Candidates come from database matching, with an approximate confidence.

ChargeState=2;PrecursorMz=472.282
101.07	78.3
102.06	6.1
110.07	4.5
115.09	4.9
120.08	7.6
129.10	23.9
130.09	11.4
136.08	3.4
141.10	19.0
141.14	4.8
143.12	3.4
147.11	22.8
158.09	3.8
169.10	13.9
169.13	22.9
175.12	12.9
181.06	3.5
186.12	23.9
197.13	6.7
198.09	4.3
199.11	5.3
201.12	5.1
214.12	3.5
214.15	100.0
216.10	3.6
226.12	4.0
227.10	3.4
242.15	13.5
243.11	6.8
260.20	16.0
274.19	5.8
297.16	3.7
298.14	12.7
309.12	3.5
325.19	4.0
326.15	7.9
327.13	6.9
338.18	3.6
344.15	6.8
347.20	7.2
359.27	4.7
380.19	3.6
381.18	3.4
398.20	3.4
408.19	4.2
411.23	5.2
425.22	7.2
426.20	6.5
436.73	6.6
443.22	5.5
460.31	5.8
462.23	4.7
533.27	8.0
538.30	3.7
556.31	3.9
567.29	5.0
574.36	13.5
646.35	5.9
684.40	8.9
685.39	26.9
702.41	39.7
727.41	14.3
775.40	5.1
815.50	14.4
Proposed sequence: (+57.02)-ALQNTVLK - 80%; alternatively none of these - 20%
Marked peaks:
a1	101.07
y1-H2O	129.10
y1-NH3	130.09
y1	147.11
int NT-H2O	198.09
int TV	201.12
a2	214.15
int NT	216.10
b2	242.15
int QN	243.11
y2	260.20
int QNT-H2O	326.15
int QNT	344.15
y3	359.27
int QNTV	443.22
y4	460.31
b5-H2O	567.29
y5	574.36
y6-H2O	684.40
y6-NH3	685.39
y6	702.41
y7	815.50

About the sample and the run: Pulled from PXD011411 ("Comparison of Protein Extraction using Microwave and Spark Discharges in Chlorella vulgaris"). The sample was prepared from Chlorella vulgaris. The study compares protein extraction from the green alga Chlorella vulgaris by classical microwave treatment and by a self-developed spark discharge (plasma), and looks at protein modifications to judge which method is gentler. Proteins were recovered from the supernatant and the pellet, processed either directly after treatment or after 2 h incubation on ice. Sample conditions: material: whole cells; treatment: spark discharge; extract: pellet; time: directly processed. Proteins were subjected to digestion with trypsin. Instrument = Q Exactive; fragmentation = HCD.